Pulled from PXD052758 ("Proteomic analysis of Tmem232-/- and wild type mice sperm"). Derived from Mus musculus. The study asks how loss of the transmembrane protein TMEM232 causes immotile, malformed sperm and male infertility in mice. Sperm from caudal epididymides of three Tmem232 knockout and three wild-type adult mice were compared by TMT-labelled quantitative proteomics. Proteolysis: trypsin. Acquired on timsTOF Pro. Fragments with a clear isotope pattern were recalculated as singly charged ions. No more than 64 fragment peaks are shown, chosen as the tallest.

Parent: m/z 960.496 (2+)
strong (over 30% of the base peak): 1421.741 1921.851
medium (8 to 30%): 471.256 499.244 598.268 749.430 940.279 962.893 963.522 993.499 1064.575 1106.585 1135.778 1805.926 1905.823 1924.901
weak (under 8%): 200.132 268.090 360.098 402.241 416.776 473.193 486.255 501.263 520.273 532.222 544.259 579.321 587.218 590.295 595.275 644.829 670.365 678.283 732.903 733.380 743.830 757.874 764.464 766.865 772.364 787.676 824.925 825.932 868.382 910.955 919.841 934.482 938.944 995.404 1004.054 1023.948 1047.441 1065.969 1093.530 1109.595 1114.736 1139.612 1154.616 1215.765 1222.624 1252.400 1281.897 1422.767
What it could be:
1. DGVGGLPAFLEN(deam)SFIGVAR	0.90
Modifications: deamidation on N12; Elemental formula: C87H134N22O27; Matched intensity: 24%; Cleavages seen: 5 of 18; Observed mass: 1918.977 Da
Identified fragments: 402.241 -> y4, 471.256 -> a6, 499.244 -> b6, 749.430 -> y7, 993.499 -> y9, 1106.585 -> y10, 1421.741 -> y13